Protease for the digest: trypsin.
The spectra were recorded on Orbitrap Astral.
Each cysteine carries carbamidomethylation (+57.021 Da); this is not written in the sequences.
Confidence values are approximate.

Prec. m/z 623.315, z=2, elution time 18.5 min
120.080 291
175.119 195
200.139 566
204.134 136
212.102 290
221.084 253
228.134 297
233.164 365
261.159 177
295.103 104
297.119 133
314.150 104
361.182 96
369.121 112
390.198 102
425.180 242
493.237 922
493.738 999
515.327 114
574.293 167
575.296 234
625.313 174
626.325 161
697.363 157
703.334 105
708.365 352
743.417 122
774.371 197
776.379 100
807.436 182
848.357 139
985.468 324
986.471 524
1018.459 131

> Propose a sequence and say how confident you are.
1. FLPNAEGGVGER, firm

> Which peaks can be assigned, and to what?
175.119 is y1 +R; 361.182 is y3 +GE; 574.293 is y6 +GGV; 703.334 is y7 +E; 774.371 is y8 +A; 985.468 is y10 +PN; 493.237 is y10(2+); 261.159 is b2 +FL; 233.164 is a2; 120.080 is F immonium; 493.738 is y10(2+) 13C

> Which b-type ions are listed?
b2.

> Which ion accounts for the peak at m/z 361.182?
m/z 361.182 is y3: the last 3 residues (GER), charge 1+.

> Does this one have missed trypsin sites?
None were missed.

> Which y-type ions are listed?
y1, y3, y6, y7, y8 and y10.